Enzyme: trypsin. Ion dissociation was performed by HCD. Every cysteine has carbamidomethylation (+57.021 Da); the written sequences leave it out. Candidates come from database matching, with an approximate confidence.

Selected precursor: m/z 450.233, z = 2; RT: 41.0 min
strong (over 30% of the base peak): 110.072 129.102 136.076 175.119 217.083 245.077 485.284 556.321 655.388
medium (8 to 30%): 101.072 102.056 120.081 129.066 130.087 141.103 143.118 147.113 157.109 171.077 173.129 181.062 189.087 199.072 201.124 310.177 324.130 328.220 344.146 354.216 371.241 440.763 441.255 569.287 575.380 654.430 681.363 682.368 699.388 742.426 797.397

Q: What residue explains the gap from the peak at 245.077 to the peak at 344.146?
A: Gap of 99.069 observed, consistent with residue mass 99.068 for valine (V).

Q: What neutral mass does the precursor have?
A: 898.451 Da; that is (m/z − 1.00728) times 2.

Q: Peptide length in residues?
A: It has 8 residues.

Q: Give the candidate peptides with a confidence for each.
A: DEVANPVR (99%)

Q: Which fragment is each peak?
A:
175.119	y1 +R
371.241	y3 +PV
485.284	y4 +N
556.321	y5 +A
655.388	y6 +V
245.077	b2 +DE
344.146	b3 +V
157.109	y1-H2O
354.216	y3-NH3
217.083	a2
102.056	imm(E)

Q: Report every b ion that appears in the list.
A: b2 and b3.

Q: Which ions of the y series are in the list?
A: y1, y3, y4, y5 and y6.